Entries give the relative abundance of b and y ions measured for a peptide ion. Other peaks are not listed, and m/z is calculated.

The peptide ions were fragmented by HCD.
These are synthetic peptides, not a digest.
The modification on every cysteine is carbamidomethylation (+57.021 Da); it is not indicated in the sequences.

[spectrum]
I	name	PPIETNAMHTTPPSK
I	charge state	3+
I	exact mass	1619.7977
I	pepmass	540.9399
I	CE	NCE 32
m/z & интенсивность & отнесение \\
147.11 & 319 & y1 \\
195.11 & 41 & b2 \\
234.14 & 47 & y2 \\
308.20 & 116 & b3 \\
331.20 & 139 & y3 \\
384.21 & 224 & y7^2 \\
428.25 & 999 & y4 \\
437.24 & 123 & b4 \\
496.24 & 199 & b9^2 \\
529.30 & 226 & y5 \\
546.76 & 158 & b10^2 \\
592.79 & 140 & y11^2 \\
597.28 & 216 & b11^2 \\
630.35 & 323 & y6 \\
645.81 & 49 & b12^2 \\
652.33 & 182 & b6 \\
657.31 & 311 & y12^2 \\
713.85 & 180 & y13^2 \\
723.37 & 378 & b7 \\
762.38 & 325 & y14^2 \\
767.40 & 310 & y7 \\
854.41 & 262 & b8 \\
1083.53 & 46 & y10 \\
1184.57 & 42 & y11 \\
1193.56 & 50 & b11 \\
1313.62 & 51 & y12 \\

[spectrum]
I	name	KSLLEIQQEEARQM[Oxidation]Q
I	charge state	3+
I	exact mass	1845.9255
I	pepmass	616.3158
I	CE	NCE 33
m/z & интенсивность & отнесение \\
147.08 & 999 & y1 \\
216.13 & 174 & b2 \\
286.18 & 22 & b5^2 \\
294.11 & 100 & y2 \\
329.22 & 134 & b3 \\
342.72 & 38 & b6^2 \\
389.68 & 14 & y6^2 \\
406.75 & 105 & b7^2 \\
422.17 & 20 & y3 \\
442.30 & 303 & b4 \\
470.78 & 55 & b8^2 \\
571.34 & 966 & b5 \\
578.27 & 189 & y4 \\
649.31 & 380 & y5 \\
684.43 & 623 & b6 \\
777.42 & 123 & b13^2 \\
778.35 & 410 & y6 \\
812.49 & 270 & b7 \\
907.39 & 253 & y7 \\
940.55 & 76 & b8 \\
1035.45 & 154 & y8 \\
1069.59 & 31 & b9 \\

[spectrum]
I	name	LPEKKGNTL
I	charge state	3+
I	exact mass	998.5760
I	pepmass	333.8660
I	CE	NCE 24
m/z & интенсивность & отнесение \\
132.10 & 101 & y1 \\
211.14 & 9 & b2 \\
233.15 & 35 & y2 \\
384.22 & 8 & b7^2 \\
395.23 & 12 & y7^2 \\
434.75 & 162 & b8^2 \\
443.75 & 999 & y8^2 \\
532.31 & 13 & y5 \\
660.40 & 68 & y6 \\
789.45 & 49 & y7 \\

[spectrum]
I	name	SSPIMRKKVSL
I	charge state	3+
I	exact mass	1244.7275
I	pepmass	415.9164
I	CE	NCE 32
m/z & интенсивность & отнесение \\
132.10 & 66 & y1 \\
175.07 & 218 & b2 \\
219.13 & 149 & y2 \\
318.20 & 16 & y3 \\
431.27 & 130 & y7^2 \\
446.30 & 19 & y4 \\
487.81 & 247 & y8^2 \\
514.31 & 19 & b9^2 \\
536.34 & 999 & y9^2 \\
557.82 & 6 & b10^2 \\
574.39 & 13 & y5 \\
579.85 & 90 & y10^2 \\
861.53 & 112 & y7 \\
974.62 & 55 & y8 \\

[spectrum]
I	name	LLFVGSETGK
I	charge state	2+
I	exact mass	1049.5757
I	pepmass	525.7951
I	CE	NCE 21
m/z & интенсивность & отнесение \\
147.11 & 11 & y1 \\
204.13 & 15 & y2 \\
227.18 & 698 & b2 \\
305.18 & 18 & y3 \\
374.24 & 250 & b3 \\
412.71 & 306 & y8^2 \\
434.22 & 16 & y4 \\
469.25 & 46 & y9^2 \\
473.31 & 121 & b4 \\
521.26 & 45 & y5 \\
530.33 & 11 & b5 \\
578.28 & 474 & y6 \\
677.35 & 337 & y7 \\
746.41 & 7 & b7 \\
824.41 & 999 & y8 \\
937.50 & 69 & y9 \\

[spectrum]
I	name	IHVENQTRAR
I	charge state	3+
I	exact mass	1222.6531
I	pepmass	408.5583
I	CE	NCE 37
m/z & интенсивность & отнесение \\
175.12 & 677 & y1 \\
246.16 & 168 & y2 \\
251.15 & 394 & b2 \\
373.21 & 425 & y6^2 \\
437.73 & 614 & y7^2 \\
487.26 & 999 & y8^2 \\

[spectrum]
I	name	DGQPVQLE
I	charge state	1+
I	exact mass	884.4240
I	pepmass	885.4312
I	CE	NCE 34
m/z & интенсивность & отнесение \\
148.06 & 567 & y1 \\
173.06 & 247 & b2 \\
261.14 & 102 & y2 \\
301.11 & 999 & b3 \\
389.20 & 435 & y3 \\
398.17 & 500 & b4 \\
488.27 & 53 & y4 \\
497.24 & 367 & b5 \\
585.32 & 881 & y5 \\
625.29 & 182 & b6 \\
713.38 & 16 & y6 \\
738.38 & 96 & b7 \\
770.40 & 15 & y7 \\